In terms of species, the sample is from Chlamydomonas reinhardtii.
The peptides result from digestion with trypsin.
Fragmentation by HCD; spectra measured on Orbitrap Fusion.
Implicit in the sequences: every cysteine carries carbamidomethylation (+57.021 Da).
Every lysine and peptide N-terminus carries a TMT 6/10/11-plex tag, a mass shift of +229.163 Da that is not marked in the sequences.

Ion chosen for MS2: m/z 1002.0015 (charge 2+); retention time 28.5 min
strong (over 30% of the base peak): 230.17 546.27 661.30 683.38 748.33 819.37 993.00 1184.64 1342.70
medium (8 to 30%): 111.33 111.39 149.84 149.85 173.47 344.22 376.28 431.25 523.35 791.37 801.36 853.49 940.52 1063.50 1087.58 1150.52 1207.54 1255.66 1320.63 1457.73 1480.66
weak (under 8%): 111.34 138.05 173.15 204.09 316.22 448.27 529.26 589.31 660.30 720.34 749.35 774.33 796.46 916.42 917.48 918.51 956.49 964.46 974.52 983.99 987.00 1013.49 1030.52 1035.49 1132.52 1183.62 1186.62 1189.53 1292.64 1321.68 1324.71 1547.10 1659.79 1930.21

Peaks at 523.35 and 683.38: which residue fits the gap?
The distance between the peaks is 160.03, which fits the residue mass of cysteine (C) with carbamidomethylation, 160.03.

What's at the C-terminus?
Lysine [K].

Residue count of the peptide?
Length: 14 residues.

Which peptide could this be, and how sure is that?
{"NSDDSAPFSGLCFK": "99%"}

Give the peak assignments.
230.17: intact tag, 316.22: a1, 344.22: b1, 376.28: y1, 431.25: b2, 523.35: y2, 546.27: b3, 661.30: b4, 683.38: y3, 720.34: a5, 748.33: b5, 791.37: a6, 796.46: y4, 801.36: b6-H2O, 819.37: b6, 853.49: y5, 916.42: b7, 940.52: y6, 993.00: precursor-H2O++, 1035.49: a8, 1063.50: b8, 1087.58: y7, 1132.52: b9-H2O, 1150.52: b9, 1184.64: y8, 1189.53: b10-H2O, 1207.54: b10, 1255.66: y9, 1292.64: a11, 1320.63: b11, 1324.71: y10-H2O, 1342.70: y10, 1457.73: y11, 1480.66: b12, 1659.79: y13

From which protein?
Elongation factor G, chloroplastic (CHLRE_02g076250v5, A0A2K3E076), residues 381 to 394.

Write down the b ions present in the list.
b1, b2, b3, b4, b5, b6, b7, b8, b9, b10, b11 and b12.

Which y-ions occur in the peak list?
y1, y2, y3, y4, y5, y6, y7, y8, y9, y10, y11 and y13.